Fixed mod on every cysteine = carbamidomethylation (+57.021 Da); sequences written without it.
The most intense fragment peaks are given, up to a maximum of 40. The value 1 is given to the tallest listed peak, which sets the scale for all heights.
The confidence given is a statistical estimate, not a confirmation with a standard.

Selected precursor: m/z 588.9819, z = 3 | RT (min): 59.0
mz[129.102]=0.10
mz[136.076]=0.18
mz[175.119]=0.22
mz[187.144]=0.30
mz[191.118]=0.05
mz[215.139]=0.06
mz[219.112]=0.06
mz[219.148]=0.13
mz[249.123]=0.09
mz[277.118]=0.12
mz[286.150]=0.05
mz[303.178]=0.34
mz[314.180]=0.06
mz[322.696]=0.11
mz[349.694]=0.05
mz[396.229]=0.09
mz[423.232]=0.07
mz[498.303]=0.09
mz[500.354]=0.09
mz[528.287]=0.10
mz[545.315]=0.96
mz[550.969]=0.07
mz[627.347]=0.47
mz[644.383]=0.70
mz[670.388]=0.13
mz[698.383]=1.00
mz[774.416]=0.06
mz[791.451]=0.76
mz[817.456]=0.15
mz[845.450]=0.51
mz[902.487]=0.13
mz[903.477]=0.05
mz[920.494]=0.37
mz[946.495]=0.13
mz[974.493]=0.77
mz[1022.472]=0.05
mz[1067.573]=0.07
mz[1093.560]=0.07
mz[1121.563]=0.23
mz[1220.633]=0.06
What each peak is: 175.119 [y1 +R], 303.178 [y2 +Q], 545.315 [y3 +K(+114.04)], 644.383 [y4 +V], 322.696 [y4 2+], 791.451 [y5 +F], 396.229 [y5 2+], 920.494 [y6 +E], 1067.573 [y7 +F], 498.303 [b4], 627.347 [b5 +E], 314.180 [b5 2+], 698.383 [b6 +A], 349.694 [b6 2+], 845.450 [b7 +F], 423.232 [b7 2+], 974.493 [b8 +E], 1121.563 [b9 +F], 1220.633 [b10 +V], 286.150 [y2-NH3], 528.287 [y3-NH3], 902.487 [y6-H2O], 903.477 [y6-NH3], 670.388 [a6], 817.456 [a7], 946.495 [a8], 1093.560 [a9], 191.118 [internal AF-CO], 219.112 [internal AF], 249.123 [internal FE-CO], 277.118 [internal FE]
Candidate: VRLEEAFEFVK(+114.04)QR
Certainty: firm, 99%
Modifications: a diglycine remnant of ubiquitin on K11
Bond coverage: 9 of 12
Source protein: Dual specificity protein phosphatase 4 (Dusp4, Q8BFV3)
Location: 305-317
Neutral mass: 1763.924 Da

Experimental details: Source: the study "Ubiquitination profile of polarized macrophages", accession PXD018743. The sample comes from Mus musculus. Experimental condition: material: macrophages; treatment: vehicle (PBS); extract: K-ε-GG ubiquitin remnant peptide enrichment. Cleaved with trypsin. Acquired on Q Exactive with HCD.